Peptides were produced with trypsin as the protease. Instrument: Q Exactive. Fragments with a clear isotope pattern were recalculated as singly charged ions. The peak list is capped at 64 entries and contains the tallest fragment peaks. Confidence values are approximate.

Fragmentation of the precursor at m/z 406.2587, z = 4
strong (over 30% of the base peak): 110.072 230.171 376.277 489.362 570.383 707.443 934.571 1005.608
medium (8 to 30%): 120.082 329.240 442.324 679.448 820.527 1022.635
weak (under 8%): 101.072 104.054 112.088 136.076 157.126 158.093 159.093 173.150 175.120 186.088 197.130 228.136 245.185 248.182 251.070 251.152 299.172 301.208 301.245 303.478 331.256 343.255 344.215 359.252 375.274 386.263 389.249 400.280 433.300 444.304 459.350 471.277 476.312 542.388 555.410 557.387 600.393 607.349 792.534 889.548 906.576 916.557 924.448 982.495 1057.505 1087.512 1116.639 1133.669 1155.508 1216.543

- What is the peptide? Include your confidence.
  [TMT6plex]-VIQHLNAQLK[TMT6plex] (prob. 99%)

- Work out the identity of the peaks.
  y1 at 376.277, b4 at 707.443, b6 at 934.571, imm H at 110.072, b3 at 570.383, tag ion at 230.171, y2 at 489.362, b7 at 1005.608, b5 at 820.527, b2 at 442.324, a4 at 679.448, b1 at 329.240, a6 at 906.576, imm Q at 101.072, y3-NH3 at 600.393, a5 at 792.534, a1 at 301.245, b8-NH3 at 1116.639, b6-H2O at 916.557, internal LN at 228.136, a3 at 542.388, b8 at 1133.669, internal NA at 186.088, internal NA-CO at 158.093, y1-NH3 at 359.252, internal HL at 251.152, internal LNA at 299.172, y2^2 at 245.185

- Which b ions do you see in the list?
  b1, b2, b3, b4, b5, b6, b7 and b8.

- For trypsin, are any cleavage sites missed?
  It has none.

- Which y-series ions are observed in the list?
  y1 and y2.

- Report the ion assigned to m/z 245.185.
  Assignment for m/z 245.185: y2^2, i.e. the last 2 residues (LK), charge 2+.